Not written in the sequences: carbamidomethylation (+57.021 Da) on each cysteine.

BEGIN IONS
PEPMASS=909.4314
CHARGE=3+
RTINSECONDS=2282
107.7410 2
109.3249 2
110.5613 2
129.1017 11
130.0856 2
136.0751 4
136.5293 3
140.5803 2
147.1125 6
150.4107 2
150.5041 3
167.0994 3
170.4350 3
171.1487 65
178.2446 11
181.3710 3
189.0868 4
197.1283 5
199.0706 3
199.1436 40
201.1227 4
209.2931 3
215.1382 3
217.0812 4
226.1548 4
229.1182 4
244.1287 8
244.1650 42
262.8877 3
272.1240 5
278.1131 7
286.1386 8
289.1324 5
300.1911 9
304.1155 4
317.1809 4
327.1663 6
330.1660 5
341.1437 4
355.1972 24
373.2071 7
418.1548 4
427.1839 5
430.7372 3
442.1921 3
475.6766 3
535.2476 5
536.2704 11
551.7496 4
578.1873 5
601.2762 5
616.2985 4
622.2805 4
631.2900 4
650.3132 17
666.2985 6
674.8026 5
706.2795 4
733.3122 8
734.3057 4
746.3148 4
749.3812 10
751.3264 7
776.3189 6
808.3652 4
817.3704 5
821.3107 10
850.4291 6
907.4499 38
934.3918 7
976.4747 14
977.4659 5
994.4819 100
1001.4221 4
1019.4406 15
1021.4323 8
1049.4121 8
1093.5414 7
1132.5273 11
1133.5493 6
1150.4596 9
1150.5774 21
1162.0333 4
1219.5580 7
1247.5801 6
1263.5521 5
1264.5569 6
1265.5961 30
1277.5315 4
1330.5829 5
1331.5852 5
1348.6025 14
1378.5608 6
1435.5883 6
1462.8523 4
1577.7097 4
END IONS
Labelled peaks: y1 +K 147.1125, y2 +P 244.1650, y3 +E 373.2071, y4 +Y 536.2704, y5 +N 650.3132, y6 +V 749.3812, y7 +T 850.4291, y8 +G 907.4499, y9 +S 994.4819, y10 +V 1093.5414, y11 +G 1150.5774, y12 +D 1265.5961, b2 +VV 199.1436, b3 +T 300.1911, b6 +SDN 616.2985, b7 +C 776.3189, b9 +KD 1019.4406, b10 +L 1132.5273, b11 +S 1219.5580, b12 +E 1348.6025, b12^2 674.8026, b15^2 +IDG 817.3704, y1-H2O 129.1017, y1-NH3 130.0856, y2-H2O 226.1548, y3-H2O 355.1972, y9-H2O 976.4747, y11-NH3 1133.5493, y12-H2O 1247.5801, b11-H2O^2 601.2762, b12-H2O 1330.5829, b12-NH3 1331.5852, b15-H2O^2 808.3652, a2 171.1487, int(TS) 189.0868, int(SE-H2O) 199.0706, int(VT) 201.1227, int(SE) 217.0812, int(DL) 229.1182, int(KD) 244.1287, int(DGV) 272.1240, int(NY) 278.1131, int(IDG) 286.1386, int(CK) 289.1324, int(TSD) 304.1155, int(LSE) 330.1660, int(TSDN) 418.1548, immonium Y 136.0751
First choice: VVTSDNCKDLSEIDGVSGTVNYEPK (0.99)
Mods: only the fixed ones; Calculated mass: 2725.2753 Da; Intensity explained: 74%; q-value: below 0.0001; Observed mass: 2725.272 Da

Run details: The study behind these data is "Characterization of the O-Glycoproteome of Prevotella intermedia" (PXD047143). The specimen is from Prevotella intermedia ATCC 25611 = DSM 20706. Experimental condition: strain: ATCC 25611. The proteins underwent trypsin digestion. The spectra were recorded on Orbitrap Fusion Lumos.